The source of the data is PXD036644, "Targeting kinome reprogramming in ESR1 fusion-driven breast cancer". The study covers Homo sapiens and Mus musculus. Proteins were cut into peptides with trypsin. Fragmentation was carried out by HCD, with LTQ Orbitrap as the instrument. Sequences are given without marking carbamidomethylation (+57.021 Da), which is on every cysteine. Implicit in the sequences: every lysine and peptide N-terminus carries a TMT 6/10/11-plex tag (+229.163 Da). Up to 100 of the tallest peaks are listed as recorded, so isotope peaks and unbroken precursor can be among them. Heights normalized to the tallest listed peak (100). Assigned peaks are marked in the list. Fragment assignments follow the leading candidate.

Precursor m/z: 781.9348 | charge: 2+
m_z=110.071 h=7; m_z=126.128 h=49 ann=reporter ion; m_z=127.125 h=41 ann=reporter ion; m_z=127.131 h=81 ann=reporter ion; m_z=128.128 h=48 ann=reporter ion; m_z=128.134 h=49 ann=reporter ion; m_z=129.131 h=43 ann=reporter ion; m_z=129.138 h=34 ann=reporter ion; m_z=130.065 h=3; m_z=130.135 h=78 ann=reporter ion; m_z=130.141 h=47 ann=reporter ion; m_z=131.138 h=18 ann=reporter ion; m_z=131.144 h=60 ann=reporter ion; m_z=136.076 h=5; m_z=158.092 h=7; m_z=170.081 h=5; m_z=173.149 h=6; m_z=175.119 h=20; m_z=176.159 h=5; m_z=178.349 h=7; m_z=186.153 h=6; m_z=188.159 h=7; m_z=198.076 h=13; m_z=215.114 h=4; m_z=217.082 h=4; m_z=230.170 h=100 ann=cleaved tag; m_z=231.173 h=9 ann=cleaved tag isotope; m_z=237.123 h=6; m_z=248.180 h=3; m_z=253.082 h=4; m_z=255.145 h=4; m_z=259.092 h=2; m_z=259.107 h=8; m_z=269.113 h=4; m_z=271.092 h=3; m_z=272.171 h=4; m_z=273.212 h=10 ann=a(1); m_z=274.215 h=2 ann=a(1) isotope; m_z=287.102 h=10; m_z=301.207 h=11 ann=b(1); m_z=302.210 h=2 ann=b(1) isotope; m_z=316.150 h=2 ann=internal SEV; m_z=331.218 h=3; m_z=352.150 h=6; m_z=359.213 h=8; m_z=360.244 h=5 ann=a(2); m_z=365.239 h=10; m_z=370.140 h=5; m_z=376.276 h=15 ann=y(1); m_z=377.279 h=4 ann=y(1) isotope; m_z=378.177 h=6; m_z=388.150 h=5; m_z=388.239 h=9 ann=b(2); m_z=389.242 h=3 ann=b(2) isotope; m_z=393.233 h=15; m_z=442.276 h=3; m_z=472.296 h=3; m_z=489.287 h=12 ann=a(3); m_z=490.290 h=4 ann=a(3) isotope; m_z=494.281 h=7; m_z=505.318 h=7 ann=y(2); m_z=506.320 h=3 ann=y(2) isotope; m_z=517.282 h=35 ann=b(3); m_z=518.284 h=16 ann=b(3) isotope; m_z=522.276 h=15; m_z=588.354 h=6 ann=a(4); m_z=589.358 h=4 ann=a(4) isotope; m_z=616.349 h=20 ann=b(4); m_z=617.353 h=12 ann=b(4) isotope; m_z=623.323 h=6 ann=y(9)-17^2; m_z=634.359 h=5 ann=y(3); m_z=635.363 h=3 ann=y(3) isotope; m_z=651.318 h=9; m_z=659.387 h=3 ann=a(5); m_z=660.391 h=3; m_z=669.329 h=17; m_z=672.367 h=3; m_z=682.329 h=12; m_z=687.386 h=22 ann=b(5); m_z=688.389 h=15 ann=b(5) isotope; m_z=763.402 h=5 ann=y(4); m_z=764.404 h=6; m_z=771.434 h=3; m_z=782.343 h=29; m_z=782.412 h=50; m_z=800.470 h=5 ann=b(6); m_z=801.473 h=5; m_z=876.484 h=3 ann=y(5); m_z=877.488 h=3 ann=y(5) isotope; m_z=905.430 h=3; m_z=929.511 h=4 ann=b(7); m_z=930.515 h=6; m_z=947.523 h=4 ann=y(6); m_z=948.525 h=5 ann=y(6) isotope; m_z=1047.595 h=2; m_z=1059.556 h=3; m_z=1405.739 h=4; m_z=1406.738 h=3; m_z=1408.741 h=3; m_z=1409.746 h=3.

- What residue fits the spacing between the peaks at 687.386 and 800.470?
  The gap is 113.084, which matches leucine or isoleucine (L/I), residue mass 113.084.

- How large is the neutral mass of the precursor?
  The m/z less the proton mass (1.00728), all multiplied by 2, is 1561.855 Da.

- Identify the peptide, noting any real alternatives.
  ASEVAIEEEK (confident)

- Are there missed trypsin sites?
  There are none.

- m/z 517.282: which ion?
  m/z: 517.282 | Ion: b(3) | Description: the first 3 residues (ASE), charge 1+

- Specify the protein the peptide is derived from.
  Deoxynucleotidyltransferase terminal-interacting protein 2 (DNTTIP2, Q5QJE6, Homo sapiens), residues 511 to 520.

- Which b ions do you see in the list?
  b1, b2, b3, b4, b5, b6 and b7.